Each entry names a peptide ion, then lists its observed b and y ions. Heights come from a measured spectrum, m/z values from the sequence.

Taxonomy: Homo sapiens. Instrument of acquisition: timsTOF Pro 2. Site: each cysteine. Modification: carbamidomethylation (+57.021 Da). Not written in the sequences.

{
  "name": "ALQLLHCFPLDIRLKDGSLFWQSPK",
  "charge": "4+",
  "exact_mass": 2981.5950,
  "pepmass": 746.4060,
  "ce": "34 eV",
  "mz": [1308.677,1262.680,1222.631,1169.641,1164.568,1154.101,1096.106,1074.086,1049.542,1039.564,1000.552,996.048,992.520,983.513,967.538,952.025,905.488,895.483,837.970,836.445,792.404,789.435,781.428,676.414,645.336,539.355,525.274,459.256,453.248,426.271,418.726,396.706,331.198,313.187,244.166],
  "intensity": [15,30,22,35,30,38,25,13,35,47,57,46,30,24,30,47,11,45,53,46,46,28,72,26,100,41,29,11,42,44,53,48,50,72,15],
  "label": ["b(11)","b(21) 2+","y(20) 2+","b(20) 2+","y(10)","y(19) 2+","b(19) 2+","y(18) 2+","y(9)","b(18) 2+","y(17) 2+","b(17) 2+","y(8)","b(8)","b(16) 2+","y(16) 2+","y(7)","y(15) 2+","y(14) 2+","b(7)","y(6)","b(13) 2+","y(13) 2+","b(6)","y(5)","b(5)","y(9) 2+","y(4)","y(7) 2+","b(4)","b(7) 2+","y(6) 2+","y(3)","b(3)","y(2)"]
}

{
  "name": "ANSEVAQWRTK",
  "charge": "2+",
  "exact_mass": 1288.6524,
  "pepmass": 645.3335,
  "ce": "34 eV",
  "mz": [1218.623,1143.554,1104.580,1042.506,1017.548,888.505,789.437,718.399,700.326,590.341,572.267,501.230,404.262,402.162,273.119],
  "intensity": [32,13,50,47,50,43,100,75,17,36,44,10,57,68,45],
  "label": ["y(10)","b(10)","y(9)","b(9)","y(8)","y(7)","y(6)","y(5)","b(7)","y(4)","b(6)","b(5)","y(3)","b(4)","b(3)"]
}

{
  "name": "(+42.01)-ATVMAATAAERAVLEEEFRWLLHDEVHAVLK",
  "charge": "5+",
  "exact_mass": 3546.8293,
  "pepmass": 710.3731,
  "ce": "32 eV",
  "mz": [1047.558,1011.034,910.499,688.333,587.286,580.825,567.361,524.283,445.212,314.171],
  "intensity": [26,90,39,70,90,97,57,100,54,79],
  "label": ["y(9)","y(16) 2+","y(8)","b(7)","b(6)","y(10) 2+","y(5)","y(9) 2+","b(4)","b(3)"]
}

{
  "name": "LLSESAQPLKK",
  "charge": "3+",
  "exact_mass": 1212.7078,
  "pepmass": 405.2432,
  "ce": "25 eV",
  "mz": [987.547,900.515,771.472,684.440,613.403,550.819,530.282,494.277,485.345,275.208],
  "intensity": [16,44,48,44,41,100,44,62,78,50],
  "label": ["y(9)","y(8)","y(7)","y(6)","y(5)","y(10) 2+","b(5)","y(9) 2+","y(4)","y(2)"]
}

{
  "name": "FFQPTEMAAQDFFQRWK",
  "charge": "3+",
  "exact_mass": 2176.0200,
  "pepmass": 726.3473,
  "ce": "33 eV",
  "mz": [1657.779,1427.689,1154.574,1026.516,1015.965,1015.483,941.949,911.489,877.920,829.393,778.869,714.348,648.828,617.352,613.309,520.255,489.293,423.203,382.714,295.144],
  "intensity": [20,35,16,48,24,26,5,25,90,55,60,100,54,15,62,15,45,78,37,43],
  "label": ["y(13)","y(11)","y(8)","y(7)","b(16) 2+","y(16) 2+","y(15) 2+","y(6)","y(14) 2+","y(13) 2+","y(12) 2+","y(11) 2+","y(10) 2+","y(4)","y(9) 2+","b(4)","y(3)","b(3)","y(5) 2+","b(2)"]
}

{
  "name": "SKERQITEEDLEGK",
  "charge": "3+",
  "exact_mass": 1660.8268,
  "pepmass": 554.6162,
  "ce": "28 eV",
  "mz": [1216.580,920.421,819.373,758.368,742.421,729.857,723.857,690.330,629.337,608.794,551.280,501.278,486.759,371.714,315.172],
  "intensity": [39,34,82,96,57,95,91,41,57,100,99,36,70,85,51],
  "label": ["b(10)","y(8)","y(7)","b(13) 2+","b(6)","b(12) 2+","y(12) 2+","y(6)","b(5)","b(10) 2+","b(9) 2+","b(4)","b(8) 2+","b(6) 2+","b(5) 2+"]
}